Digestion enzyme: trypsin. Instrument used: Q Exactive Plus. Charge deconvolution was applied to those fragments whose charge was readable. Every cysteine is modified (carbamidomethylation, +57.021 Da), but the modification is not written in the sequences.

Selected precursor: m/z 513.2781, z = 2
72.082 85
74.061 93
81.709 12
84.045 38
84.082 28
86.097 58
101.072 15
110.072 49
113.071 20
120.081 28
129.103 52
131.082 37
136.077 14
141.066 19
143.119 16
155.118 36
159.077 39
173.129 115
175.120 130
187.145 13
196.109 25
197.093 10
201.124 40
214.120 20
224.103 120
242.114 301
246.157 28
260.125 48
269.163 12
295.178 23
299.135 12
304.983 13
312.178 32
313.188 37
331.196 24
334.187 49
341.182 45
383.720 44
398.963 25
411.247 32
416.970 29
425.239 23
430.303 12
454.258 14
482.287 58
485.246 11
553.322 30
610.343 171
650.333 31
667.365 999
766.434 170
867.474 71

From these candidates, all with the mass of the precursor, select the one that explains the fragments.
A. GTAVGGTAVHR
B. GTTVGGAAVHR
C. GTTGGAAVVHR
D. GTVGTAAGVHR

(B)

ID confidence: 99%
Ion assignments:
- y1, 175.120
- y2, 312.178
- y3, 411.247
- y4, 482.287
- y5, 553.322
- y6, 610.343
- y7, 667.365
- y7²⁺, 334.187
- y8, 766.434
- y8²⁺, 383.720
- y9, 867.474
- b2, 159.077
- b3, 260.125
- y7-NH3, 650.333
- y9-H2O²⁺, 425.239
- b2-H2O, 141.066
- b3-H2O, 242.114
- b4-H2O, 341.182
- a2, 131.082
- int TV-CO, 173.129
- int TV, 201.124
- int VGG, 214.120
- Imm-V, 72.082
- Imm-T, 74.061
- Imm-H, 110.072